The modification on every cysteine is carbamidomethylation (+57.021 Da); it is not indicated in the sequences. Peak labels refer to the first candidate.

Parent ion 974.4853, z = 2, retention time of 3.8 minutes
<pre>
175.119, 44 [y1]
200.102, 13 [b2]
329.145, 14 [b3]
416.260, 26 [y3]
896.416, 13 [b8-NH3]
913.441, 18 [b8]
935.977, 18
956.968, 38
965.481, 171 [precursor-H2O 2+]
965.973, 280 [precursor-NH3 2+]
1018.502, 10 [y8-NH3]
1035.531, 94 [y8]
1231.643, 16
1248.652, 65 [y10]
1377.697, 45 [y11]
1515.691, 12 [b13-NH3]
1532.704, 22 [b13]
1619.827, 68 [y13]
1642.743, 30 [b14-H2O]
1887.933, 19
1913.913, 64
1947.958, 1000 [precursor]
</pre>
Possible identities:
1. QAELEEGRPQHQEQLR, probability 90%
Formula: C80H130N28O29
Calculated monoisotopic mass: 1946.9559 Da
Precursor mass error: +0.1 ppm
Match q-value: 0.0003
Measured neutral mass: 1946.956 Da

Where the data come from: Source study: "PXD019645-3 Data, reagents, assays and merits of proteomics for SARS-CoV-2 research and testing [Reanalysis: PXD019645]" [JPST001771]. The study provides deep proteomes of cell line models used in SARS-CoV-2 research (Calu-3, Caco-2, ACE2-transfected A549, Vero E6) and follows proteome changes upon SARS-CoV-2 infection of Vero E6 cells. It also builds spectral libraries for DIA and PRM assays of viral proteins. Sample conditions: material: cells. The proteins underwent trypsin digestion. Data acquired on Orbitrap Fusion Lumos.